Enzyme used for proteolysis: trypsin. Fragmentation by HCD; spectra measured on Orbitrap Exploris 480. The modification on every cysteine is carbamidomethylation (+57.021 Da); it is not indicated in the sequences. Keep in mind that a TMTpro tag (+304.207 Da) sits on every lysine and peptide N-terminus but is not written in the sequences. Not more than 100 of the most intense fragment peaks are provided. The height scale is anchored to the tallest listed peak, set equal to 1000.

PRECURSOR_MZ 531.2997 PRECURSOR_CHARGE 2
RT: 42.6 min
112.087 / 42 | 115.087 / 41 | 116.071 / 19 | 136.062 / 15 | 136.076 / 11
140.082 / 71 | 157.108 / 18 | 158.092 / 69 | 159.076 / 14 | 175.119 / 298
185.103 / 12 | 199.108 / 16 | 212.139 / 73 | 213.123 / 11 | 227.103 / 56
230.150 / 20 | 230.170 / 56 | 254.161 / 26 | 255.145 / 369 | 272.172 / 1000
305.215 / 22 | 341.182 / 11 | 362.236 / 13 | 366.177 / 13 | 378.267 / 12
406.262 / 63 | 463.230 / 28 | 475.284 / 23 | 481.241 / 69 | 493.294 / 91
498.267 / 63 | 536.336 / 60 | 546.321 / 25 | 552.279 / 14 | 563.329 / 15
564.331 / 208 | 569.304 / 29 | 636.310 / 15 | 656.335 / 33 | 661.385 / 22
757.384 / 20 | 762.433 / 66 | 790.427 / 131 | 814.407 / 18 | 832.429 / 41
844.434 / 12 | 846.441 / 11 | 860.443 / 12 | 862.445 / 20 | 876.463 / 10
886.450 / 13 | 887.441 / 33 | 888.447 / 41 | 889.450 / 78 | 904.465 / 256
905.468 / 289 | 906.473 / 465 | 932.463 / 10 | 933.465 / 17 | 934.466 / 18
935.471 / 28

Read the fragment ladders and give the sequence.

Taking the precursor at m/z 531.2997 with its charge of 2+, we get a neutral mass of 1060.585 Da.

y ladder (C-terminus first), start = water + proton (19.018):
y1 175.119: +156.101 = R
y2 272.172: +97.053 = P
y4 498.267: +226.095 = tentatively E + P, order unknown
y5 569.304: +71.037 = A
y6 656.335: +87.031 = S
What remains between the final y ion and the whole peptide (MH+)? 405.26 = T with the terminal +304.21

b ladder (N-terminus first), start = proton (1.007):
b1 406.262: +405.255 = T with the terminal +304.21
b2 493.294: +87.032 = S
b3 564.331: +71.037 = A
b4 661.385: +97.054 = P
b5 790.427: +129.042 = E
Step from the last b ion to MH+ less water: 253.15 = tentatively P + R, order unknown

The peptide comes out as TSAPEPR, calculated mass 1060.584 Da.

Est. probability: 99%
Marked peaks: Imm-R-NH3 112.087; y1-H2O 157.108; y1-NH3 158.092; internal SA 159.076; y1 175.119; internal PE-CO 199.108; internal PE 227.103; y2-H2O 254.161; y2-NH3 255.145; y2 272.172; tag ion 305.215; a1 378.267; b1 406.262; b2-H2O 475.284; y4-NH3 481.241; b2 493.294; y4 498.267; a3 536.336; b3-H2O 546.321; y5-NH3 552.279; b3 564.331; y5 569.304; y6 656.335; b4 661.385; a5 762.433; b5 790.427